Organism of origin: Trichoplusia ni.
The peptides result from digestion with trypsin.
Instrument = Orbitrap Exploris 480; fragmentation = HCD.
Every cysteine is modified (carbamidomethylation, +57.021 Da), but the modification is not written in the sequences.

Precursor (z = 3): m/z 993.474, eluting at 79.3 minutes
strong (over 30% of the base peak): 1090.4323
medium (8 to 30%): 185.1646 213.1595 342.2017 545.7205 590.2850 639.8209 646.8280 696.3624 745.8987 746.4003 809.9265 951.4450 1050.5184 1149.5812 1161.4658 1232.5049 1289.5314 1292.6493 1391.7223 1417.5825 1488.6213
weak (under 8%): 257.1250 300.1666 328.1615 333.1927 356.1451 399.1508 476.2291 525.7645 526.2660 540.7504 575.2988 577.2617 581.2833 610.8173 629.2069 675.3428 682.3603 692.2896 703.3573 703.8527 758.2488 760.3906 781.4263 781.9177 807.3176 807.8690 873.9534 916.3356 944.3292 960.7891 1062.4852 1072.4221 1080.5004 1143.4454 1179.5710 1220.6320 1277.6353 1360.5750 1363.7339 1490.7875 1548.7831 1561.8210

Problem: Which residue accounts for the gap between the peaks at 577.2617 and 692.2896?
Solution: The difference is 115.0279, which corresponds to aspartate (D), residue mass 115.0269.

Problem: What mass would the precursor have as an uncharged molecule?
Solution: Mass (neutral) 2977.400 Da, computed as (m/z − 1.00728) × 3.

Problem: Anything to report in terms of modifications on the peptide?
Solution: The answer is no.

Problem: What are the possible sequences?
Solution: {"LVEPEEPREAAAVVAGAGAAPGEDDDEWK": 0.99}

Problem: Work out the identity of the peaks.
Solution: y9 at 1090.4323, y10 at 1161.4658, y12 at 1289.5314, b13²⁺ at 696.3624, b12²⁺ at 646.8280, y9²⁺ at 545.7205, a2 at 185.1646, b2 at 213.1595, y14 at 1417.5825, b13 at 1391.7223, b12 at 1292.6493, y11 at 1232.5049, y15 at 1488.6213, b16²⁺ at 809.9265, b14²⁺ iso1 at 746.4003, b14²⁺ at 745.8987, b3 at 342.2017, b14 at 1490.7875, y5 at 692.2896, internal EPE at 356.1451, y4 at 577.2617, y9-H2O at 1072.4221, internal PGEDDD at 629.2069, b15 at 1561.8210, y2 at 333.1927, y13 at 1360.5750, internal PGED at 399.1508, internal AGAG at 257.1250, y6 at 807.3176, b18²⁺ at 873.9534

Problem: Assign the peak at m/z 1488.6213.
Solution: That peak, m/z 1488.6213, is y15: the last 15 residues (AGAGAAPGEDDDEWK), charge 1+.

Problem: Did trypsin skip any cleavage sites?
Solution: n = 1; after R8.

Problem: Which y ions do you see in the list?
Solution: y2, y4, y5, y6, y9, y10, y11, y12, y13, y14 and y15.

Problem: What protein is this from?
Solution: ubiquitinyl hydrolase 1 (LOC113501340, A0A7E5WC24), residues 884 to 912.